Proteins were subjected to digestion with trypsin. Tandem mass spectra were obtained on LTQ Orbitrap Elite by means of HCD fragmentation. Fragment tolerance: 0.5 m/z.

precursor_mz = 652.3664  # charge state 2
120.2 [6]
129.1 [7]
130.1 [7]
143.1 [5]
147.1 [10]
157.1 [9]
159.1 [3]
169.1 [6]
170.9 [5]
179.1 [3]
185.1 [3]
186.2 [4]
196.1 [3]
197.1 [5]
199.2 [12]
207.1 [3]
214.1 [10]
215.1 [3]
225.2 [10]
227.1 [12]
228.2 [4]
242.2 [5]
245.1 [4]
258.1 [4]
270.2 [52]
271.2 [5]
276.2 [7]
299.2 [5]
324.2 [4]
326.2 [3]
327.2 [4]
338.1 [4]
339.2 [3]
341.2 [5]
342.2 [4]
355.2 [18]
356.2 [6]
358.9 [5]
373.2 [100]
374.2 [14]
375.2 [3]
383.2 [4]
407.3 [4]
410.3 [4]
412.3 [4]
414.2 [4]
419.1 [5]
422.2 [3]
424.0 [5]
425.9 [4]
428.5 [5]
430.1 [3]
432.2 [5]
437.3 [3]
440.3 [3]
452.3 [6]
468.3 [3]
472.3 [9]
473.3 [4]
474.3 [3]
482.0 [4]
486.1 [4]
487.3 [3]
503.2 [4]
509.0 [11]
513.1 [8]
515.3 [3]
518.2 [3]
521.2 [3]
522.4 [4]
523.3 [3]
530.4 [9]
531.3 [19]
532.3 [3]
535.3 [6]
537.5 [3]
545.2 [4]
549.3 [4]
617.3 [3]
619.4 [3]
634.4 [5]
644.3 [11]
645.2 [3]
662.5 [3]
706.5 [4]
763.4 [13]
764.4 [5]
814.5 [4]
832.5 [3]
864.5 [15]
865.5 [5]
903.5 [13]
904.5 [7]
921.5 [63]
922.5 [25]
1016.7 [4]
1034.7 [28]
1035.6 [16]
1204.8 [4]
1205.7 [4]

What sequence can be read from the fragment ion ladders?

Precursor m/z 652.3664 at 2+ works out to 1302.718 Da neutral mass.

The y series is read from the C-terminus and starts from water plus a proton (19.018):
y1 147.1: +128.1 = K/Q
y2 276.2: +129.1 = E
y3 373.2: +97.0 = P
y4 472.3: +99.1 = V
y5 619.4: +147.1 = F
y6 706.5: +87.1 = S
y7 763.4: +56.9 = G
y8 864.5: +101.1 = T
y9 921.5: +57.0 = G
y10 1034.7: +113.2 = L/I
y12 1204.8: +170.1 = a gap consistent with A + V, or G + L/I
Last y -> MH+ (whole peptide): 98.9 = V

b ladder from the N-terminus, baseline proton = 1.007:
b 157.1: +156.1 = a gap consistent with R, or G + V
b 270.2: +113.1 = L/I
b 383.2: +113.0 = L/I
b 440.3: +57.1 = G
b 832.5: +392.2 = a stretch of undetermined residues

b 157.1 plus y 1204.8 differs from the neutral mass plus two protons by 57.2 = G

The peptide matched here is VGIIGTGSFVPEK; its mass is calculated as 1302.718 Da. The steps do not tell L from I or K from Q, so the letters chosen there are not shown by the ladders.

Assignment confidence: 99%
Peak identities: 147.1 y1, 276.2 y2, 373.2 y3, 472.3 y4, 619.4 y5, 706.5 y6, 763.4 y7, 864.5 y8, 921.5 y9, 1034.7 y10, 1204.8 y12, 157.1 b2, 270.2 b3, 383.2 b4, 440.3 b5, 832.5 b9, 903.5 y9-18, 509.0 y10-18^2, 814.5 b9-18, 242.2 a3, 412.3 a5, 355.2 a4 or y3-18, 120.2 immonium F, 374.2 y3 iso1, 473.3 y4 iso1, 764.4 y7 iso1, 865.5 y8 iso1, 922.5 y9 iso1, 1035.6 y10 iso1, 1205.7 y12 iso1